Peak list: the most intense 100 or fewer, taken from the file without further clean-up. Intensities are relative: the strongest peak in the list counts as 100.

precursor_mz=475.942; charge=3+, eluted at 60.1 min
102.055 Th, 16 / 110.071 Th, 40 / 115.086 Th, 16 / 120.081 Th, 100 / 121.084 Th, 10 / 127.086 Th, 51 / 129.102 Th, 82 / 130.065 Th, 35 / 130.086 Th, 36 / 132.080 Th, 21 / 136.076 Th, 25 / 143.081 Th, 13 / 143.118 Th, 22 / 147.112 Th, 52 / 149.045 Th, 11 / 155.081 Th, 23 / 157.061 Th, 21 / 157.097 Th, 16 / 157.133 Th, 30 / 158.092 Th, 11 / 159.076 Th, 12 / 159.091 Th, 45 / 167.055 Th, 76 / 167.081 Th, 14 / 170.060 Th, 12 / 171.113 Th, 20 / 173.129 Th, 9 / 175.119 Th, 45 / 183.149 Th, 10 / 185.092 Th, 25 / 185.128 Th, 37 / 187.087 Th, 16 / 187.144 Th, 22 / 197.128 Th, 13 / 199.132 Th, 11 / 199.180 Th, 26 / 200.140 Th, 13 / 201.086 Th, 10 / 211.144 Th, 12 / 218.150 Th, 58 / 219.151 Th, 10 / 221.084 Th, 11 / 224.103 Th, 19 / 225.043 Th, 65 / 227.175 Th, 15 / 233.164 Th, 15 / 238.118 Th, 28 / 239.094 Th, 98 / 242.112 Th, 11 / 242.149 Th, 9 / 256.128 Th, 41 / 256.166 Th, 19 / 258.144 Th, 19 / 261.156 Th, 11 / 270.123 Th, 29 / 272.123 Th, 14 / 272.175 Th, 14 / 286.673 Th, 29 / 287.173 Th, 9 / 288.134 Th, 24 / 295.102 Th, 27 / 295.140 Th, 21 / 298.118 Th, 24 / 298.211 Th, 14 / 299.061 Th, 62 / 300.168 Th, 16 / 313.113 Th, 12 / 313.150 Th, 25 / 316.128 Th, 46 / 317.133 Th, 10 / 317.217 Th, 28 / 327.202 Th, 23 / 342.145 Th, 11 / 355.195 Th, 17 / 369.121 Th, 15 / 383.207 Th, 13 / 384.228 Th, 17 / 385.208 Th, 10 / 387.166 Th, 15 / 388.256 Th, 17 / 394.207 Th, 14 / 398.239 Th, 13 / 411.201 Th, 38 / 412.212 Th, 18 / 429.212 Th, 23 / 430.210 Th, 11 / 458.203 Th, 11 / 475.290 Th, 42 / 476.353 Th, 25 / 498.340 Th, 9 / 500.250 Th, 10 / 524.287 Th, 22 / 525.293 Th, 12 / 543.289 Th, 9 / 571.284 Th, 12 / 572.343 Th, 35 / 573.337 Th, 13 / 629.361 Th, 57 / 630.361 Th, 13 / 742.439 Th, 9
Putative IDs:
1. EWIIAALGPSAVAK (confident)
Elemental formula: C67H108N16O18; Calculated monoisotopic mass: 1424.8028 Da; Explained intensity: 38%; Order not fixed by the main ion series: E1-W2, I4-A6, P9-S10
Explained peaks: 102.055 is a1; 129.102 is y1-H2O; 130.086 is y1-NH3; 147.112 is y1; 159.091 is Imm-W; 200.140 is y2-H2O; 218.150 is y2; 219.151 is y2 iso1; 224.103 is internal GPS-H2O; 238.118 is internal PSA-H2O; 242.112 is internal GPS; 242.149 is internal ALG; 256.128 is internal PSA; 256.166 is internal IAA; 258.144 is internal SAV; 286.673 is y6 2+; 287.173 is y6 2+ iso1; 288.134 is a2; 298.118 is b2-H2O; 298.211 is internal IIA; 313.150 is internal GPSA; 316.128 is b2; 317.133 is b2 iso1; 317.217 is y3; 355.195 is internal LGPS; 388.256 is y4; 398.239 is y9-H2O 2+; 411.201 is b3-H2O; 429.212 is b3; 524.287 is b4-H2O; 525.293 is b4-H2O iso1; 572.343 is y6; 629.361 is y7; 630.361 is y7 iso1; 742.439 is y8

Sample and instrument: Cleavage enzyme: trypsin. Fragmentation was carried out by HCD.